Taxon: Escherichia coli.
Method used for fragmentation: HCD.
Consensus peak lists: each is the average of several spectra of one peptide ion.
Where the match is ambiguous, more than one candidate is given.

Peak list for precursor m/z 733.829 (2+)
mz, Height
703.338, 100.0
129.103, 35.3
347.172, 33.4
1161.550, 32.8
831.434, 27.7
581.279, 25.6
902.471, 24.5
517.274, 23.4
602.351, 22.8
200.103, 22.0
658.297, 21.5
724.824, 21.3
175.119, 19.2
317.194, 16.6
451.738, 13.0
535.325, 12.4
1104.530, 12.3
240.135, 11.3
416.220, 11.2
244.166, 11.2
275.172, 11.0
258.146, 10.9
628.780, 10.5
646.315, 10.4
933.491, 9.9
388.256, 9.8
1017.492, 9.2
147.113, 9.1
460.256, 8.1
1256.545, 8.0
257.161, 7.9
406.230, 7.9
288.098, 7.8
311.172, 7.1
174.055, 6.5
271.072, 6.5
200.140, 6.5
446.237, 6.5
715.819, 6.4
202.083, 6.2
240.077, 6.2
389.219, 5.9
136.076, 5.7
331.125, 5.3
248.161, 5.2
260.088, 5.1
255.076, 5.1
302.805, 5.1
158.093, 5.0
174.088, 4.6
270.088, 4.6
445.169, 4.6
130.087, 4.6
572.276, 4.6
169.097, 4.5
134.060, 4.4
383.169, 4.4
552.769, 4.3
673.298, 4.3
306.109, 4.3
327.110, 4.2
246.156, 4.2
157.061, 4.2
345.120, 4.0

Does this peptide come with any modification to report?
Yes, the peptide is modified: dioxidation on W2.

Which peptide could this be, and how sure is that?
SW[Dioxidation]GSDAKGEAEAAR
Match probability: 0.99
Other contenders: none

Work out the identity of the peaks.
y1-NH3	158.093
y1	175.119
internal AK	200.140
y2	246.156
internal AKG	257.161
internal GSD	260.088
b2-H2O	288.098
b2	306.109
y3	317.194
internal GSDA	331.125
b3-H2O	345.120
y8++	416.220
y4	446.237
y9++	451.738
y5	517.274
y11++	552.769
y12-H2O++	572.276
y12++	581.279
y6	646.315
y7	703.338
prec-H2O++	724.824
y8	831.434
y9	902.471
y10	1017.492
y11	1104.530
y12	1161.550

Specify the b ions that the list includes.
b2.

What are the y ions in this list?
y1, y2, y3, y4, y5, y6, y7, y8, y9, y10, y11 and y12.

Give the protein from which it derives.
Uncharacterized protein YgaM (ygaM, P0ADQ7), residues 34 to 47.